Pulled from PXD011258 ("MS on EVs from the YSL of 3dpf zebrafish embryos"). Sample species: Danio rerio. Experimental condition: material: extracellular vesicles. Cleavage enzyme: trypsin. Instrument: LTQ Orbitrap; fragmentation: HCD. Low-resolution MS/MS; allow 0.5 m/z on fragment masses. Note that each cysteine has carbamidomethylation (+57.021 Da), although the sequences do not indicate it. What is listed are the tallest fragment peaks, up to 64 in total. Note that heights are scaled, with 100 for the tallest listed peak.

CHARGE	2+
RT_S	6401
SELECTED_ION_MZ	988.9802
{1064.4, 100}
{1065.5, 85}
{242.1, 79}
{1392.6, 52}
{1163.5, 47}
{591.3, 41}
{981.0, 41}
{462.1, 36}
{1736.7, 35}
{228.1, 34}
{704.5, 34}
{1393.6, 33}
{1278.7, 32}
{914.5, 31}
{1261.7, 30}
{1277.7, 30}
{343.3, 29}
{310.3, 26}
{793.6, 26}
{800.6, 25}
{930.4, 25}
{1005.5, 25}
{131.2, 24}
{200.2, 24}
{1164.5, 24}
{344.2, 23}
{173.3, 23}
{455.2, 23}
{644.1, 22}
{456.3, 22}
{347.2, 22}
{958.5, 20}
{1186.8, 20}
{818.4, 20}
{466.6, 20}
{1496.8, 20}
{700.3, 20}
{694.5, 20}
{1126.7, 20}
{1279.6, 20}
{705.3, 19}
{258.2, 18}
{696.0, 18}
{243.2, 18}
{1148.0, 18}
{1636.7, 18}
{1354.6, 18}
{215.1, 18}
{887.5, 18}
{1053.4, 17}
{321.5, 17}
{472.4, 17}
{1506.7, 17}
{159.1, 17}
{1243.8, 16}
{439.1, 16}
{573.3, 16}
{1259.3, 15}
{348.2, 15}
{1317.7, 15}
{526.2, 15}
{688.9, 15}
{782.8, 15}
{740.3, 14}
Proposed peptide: IQTELDNVSCLLEDAEK (0.99)
Modifications: only the fixed ones | Theoretical neutral mass: 1975.9408 Da | Share of listed intensity explained: 45% | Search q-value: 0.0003 | Protein match: Myosin-10 isoform X1 (myh10, A0A8M3BA62) | Location: 1326-1342 | Organism: Danio rerio | Order taken from the database: I1-Q2, S9-L11, A15-K17
Peak identities:
- 242.1: b2
- 258.2: y2-18
- 343.3: b3
- 347.2: y3
- 455.2: b4-17
- 462.1: y4
- 472.4: b4
- 573.3: y5-18 or y10-18(2+)
- 591.3: y5
- 700.3: b6
- 704.5: y6
- 705.3: y6 iso1
- 800.6: y7-17
- 1064.4: y9
- 1065.5: y9 iso1
- 1163.5: y10
- 1164.5: y10 iso1
- 1277.7: y11
- 1392.6: y12
- 1393.6: y12 iso1